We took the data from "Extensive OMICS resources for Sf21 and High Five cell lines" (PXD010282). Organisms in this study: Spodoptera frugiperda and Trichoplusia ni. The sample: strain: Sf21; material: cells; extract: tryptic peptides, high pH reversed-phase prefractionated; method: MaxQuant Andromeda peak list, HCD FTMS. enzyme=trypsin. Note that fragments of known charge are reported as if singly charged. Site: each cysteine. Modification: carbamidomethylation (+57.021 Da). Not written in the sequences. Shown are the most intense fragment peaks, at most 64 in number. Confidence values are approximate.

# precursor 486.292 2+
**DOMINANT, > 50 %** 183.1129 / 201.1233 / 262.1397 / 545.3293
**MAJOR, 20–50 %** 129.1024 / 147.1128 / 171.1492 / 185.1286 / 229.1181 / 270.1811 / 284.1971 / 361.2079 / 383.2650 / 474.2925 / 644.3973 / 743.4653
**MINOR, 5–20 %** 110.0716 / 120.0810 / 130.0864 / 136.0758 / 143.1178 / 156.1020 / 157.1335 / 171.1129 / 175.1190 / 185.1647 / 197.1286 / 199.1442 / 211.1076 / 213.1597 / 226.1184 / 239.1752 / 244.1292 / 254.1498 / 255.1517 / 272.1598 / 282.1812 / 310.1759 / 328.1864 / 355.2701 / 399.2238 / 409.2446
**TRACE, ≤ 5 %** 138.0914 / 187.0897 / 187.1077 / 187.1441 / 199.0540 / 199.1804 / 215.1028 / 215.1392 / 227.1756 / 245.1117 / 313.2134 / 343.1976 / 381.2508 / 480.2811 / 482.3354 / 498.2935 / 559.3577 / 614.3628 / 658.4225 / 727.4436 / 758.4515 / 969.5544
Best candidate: EVVVALVDK
Confidence: 99%
Calculated mass: 970.5699 Da; Cleavages seen: 7 of 8; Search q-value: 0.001; Measured neutral mass: 970.569 Da
Matched peaks:
129.10 y1-H2O
130.09 y1-NH3
143.12 int(VA-CO)
147.11 y1
157.13 int(AL-CO)
171.11 int(VA)
171.15 int(VV-CO)
185.13 int(AL)
185.16 int(LV-CO)
187.11 int(VD-CO)
199.14 int(VV)
201.12 a2
211.11 b2-H2O
213.16 int(LV)
215.10 int(VD)
229.12 b2
244.13 y2-H2O
245.11 y2-NH3
262.14 y2
270.18 int(VVA)
284.20 int(VAL)
310.18 b3-H2O
328.19 b3
343.20 y3-H2O
361.21 y3
383.27 int(VVAL)
399.22 int(ALVD)
409.24 b4-H2O
474.29 y4
480.28 b5-H2O
498.29 b5
545.33 y5
644.40 y6
743.47 y7